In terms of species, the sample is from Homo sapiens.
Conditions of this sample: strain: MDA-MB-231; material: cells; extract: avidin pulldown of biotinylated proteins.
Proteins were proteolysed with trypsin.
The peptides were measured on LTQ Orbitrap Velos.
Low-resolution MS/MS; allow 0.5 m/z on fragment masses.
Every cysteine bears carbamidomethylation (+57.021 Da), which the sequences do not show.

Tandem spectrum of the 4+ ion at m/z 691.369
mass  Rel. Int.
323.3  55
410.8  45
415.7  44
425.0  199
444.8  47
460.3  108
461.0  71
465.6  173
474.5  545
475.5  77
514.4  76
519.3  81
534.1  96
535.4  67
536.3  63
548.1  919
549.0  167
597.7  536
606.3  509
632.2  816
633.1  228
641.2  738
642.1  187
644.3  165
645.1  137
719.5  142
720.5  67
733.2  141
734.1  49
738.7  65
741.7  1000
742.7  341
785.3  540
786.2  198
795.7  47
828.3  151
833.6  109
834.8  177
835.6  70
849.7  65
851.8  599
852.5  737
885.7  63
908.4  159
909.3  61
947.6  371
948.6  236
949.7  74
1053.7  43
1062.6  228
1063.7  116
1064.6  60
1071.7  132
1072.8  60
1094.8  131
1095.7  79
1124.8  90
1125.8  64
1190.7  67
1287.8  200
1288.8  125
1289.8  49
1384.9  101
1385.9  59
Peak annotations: 519.3 y4, 606.3 y5, 719.5 y6, 833.6 y7, 947.6 y8, 474.5 y8²⁺, 1062.6 y9, 1190.7 y10, 1287.8 y11, 1384.9 y12, 741.7 y13²⁺, 785.3 y14²⁺, 834.8 y15²⁺, 849.7 b8, 641.2 b12²⁺, 738.7 b14²⁺, 644.3 b18³⁺ or y11²⁺, 908.4 y16²⁺ or b17²⁺, 720.5 y6 iso1, 1063.7 y9 iso1, 1288.8 y11 iso1, 1385.9 y12 iso1
Possible sequences:
* [Gln->pyro-Glu]-QVAVRPQSVFVSPPPKDNNLSCALR	90%
Molecular formula: C121H196N36O36S | Theoretical neutral mass: 2761.4334 Da | Intensity explained: 43% | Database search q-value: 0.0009 | From protein: SH3 and PX domain-containing protein 2A (SH3PXD2A, Q5TCZ1) | Position in protein: 974-998 | Organism: Homo sapiens